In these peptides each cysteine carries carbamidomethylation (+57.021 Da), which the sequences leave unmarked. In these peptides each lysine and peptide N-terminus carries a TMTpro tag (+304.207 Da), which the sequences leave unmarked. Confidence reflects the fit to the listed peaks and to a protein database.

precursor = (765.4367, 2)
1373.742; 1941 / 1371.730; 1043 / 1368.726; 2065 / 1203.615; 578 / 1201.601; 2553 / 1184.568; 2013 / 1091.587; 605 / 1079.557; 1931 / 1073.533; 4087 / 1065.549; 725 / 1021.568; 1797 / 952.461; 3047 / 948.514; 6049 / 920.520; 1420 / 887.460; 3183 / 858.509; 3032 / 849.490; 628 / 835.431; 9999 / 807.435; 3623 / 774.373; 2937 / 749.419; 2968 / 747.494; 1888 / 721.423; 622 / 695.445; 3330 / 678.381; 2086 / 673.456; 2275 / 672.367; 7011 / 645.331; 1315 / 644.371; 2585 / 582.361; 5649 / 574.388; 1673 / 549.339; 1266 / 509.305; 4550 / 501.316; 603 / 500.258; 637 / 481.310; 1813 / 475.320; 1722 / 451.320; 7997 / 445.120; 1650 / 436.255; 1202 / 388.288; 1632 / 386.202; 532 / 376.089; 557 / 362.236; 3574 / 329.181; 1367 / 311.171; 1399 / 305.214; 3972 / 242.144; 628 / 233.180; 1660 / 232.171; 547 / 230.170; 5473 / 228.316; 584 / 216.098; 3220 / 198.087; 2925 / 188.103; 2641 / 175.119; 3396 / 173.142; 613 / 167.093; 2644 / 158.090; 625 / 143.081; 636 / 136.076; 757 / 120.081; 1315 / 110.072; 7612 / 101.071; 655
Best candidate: GFYYIMK (0.99)
PTMs: only the fixed ones; Elemental formula: C62[13C]14H114N10[15N]4O16S; Precursor error: -1.3 ppm; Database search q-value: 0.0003; Observed mass: 1528.859 Da; Order taken from the database: none
Ions assigned: 835.43 -> b4; 451.32 -> y1; 672.37 -> b3; 948.51 -> b5; 582.36 -> y2; 509.31 -> b2; 305.21 -> intact tag; 807.44 -> a4; 362.24 -> b1; 695.45 -> y3; 858.51 -> y4; 644.37 -> a3; 1079.56 -> b6; 481.31 -> a2; 1021.57 -> y5; 920.52 -> a5; 120.08 -> imm F; 136.08 -> imm Y

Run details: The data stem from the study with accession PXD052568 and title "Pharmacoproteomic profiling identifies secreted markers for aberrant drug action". The sample comes from Homo sapiens. The sample: strain: HepaRG. Cleavage enzyme: trypsin.